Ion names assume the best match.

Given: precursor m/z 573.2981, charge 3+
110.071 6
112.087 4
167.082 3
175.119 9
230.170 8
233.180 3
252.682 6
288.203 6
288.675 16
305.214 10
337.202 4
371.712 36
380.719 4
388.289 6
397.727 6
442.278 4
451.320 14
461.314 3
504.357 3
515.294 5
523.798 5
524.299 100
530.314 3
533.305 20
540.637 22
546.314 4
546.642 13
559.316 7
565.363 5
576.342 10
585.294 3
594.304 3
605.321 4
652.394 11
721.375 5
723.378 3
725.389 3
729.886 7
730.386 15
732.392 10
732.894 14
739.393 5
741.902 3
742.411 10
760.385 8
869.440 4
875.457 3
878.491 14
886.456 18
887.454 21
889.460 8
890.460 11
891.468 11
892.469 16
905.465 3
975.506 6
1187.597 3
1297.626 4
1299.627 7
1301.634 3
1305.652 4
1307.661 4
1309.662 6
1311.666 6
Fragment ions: 451.32 -> y1 +K[+304.2071], 565.36 -> y2 +N, 652.39 -> y3 +S, 878.49 -> y5 +PE, 461.31 -> b1 +[+304.2071]-R, 576.34 -> b2 +D, 288.68 -> b2++, 337.20 -> b3++ +P, 559.32 -> b2-NH3, 742.41 -> b4-H3PO4, 371.71 -> b4-H3PO4++, 585.29 -> b8-H3PO4++, 540.64 -> p-H3PO4+++, 112.09 -> R-NH3 immonium, 305.21 -> cleaved tag
Leading candidate: [+304.2071]-RDPS[+79.9663]PESNK[+304.2071] (firm, 99%)
Molecular formula: C57[13C]14H119N16[15N]4O26P
Calculated monoisotopic mass: 1716.8693 Da
Mass error: +1.8 ppm
Matched intensity: 28%
Peptide ends: one end was not made by the enzyme
Residues the ladder does not order: P5-E6

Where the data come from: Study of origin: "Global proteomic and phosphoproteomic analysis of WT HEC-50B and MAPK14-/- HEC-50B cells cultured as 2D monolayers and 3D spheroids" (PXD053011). The material is from Homo sapiens. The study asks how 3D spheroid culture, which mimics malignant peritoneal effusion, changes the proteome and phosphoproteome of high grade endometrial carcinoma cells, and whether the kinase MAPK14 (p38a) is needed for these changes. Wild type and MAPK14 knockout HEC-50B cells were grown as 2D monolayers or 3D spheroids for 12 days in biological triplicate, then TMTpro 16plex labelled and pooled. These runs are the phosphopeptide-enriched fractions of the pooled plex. Experimental condition: strain: HEC-50B; material: cells; time: 12 days culture; extract: phosphopeptides (Fe-NTA enrichment); mixed conditions: wild type and MAPK14 knockout, 2D monolayer and 3D spheroid; fraction: 2. Protein digestion was performed with trypsin. MS2 spectra: HCD, acquired on Orbitrap Exploris 480.